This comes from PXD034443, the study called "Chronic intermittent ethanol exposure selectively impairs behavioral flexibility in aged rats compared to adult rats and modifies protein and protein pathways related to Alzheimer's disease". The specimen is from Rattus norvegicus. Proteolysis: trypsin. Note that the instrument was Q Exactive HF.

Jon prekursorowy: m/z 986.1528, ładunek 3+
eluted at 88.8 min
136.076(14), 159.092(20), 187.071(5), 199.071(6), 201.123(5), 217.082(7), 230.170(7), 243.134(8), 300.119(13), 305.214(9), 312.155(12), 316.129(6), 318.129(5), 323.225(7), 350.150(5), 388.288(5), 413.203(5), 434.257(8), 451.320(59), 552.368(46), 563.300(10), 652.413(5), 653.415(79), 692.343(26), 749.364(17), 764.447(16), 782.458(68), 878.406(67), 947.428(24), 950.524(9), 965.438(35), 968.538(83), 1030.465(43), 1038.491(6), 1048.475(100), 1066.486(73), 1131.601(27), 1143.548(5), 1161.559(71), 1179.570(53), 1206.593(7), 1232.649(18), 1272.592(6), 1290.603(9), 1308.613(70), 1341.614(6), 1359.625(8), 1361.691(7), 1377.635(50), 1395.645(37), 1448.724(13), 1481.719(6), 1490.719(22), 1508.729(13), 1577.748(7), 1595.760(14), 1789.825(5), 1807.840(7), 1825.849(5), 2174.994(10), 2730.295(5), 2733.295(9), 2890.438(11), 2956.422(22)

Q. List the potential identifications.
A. {"(+304.21)-EEEGESTLESLSETYWETTK(+304.21)": "99%"}

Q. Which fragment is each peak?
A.
imm(Y) 136.076
imm(W) 159.092
EG internal 187.071
ES-H2O internal 199.071
SL internal 201.123
ES internal 217.082
LE internal 243.134
EST-H2O internal 300.119
whole tag 305.214
WE internal 316.129
EST internal 318.129
YW internal 350.150
b1 434.257
y1 451.320
y2 552.368
b2 563.300
y3 653.415
b3 692.343
b4 749.364
y4-H2O 764.447
y4 782.458
b5 878.406
b6-H2O 947.428
y5-H2O 950.524
b6 965.438
y5 968.538
a7 1038.491
b7-H2O 1048.475
b7 1066.486
y6 1131.601
b8-H2O 1161.559
b8 1179.570
y7 1232.649
b9-H2O 1290.603
b9 1308.613
y8 1361.691
b10-H2O 1377.635
b10 1395.645
y9 1448.724
b11-H2O 1490.719
b11 1508.729
b12-H2O 1577.748
b12 1595.760
b14-H2O 1807.840
b14 1825.849
b16 2174.994

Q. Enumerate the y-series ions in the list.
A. y1, y2, y3, y4, y5, y6, y7, y8 and y9.

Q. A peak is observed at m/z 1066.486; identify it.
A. mz=1066.486; ion=b7; description=the first 7 residues (EEEGEST), charge 1+

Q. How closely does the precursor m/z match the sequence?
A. The m/z should be 986.1529 in theory, so the error is -0.1 ppm.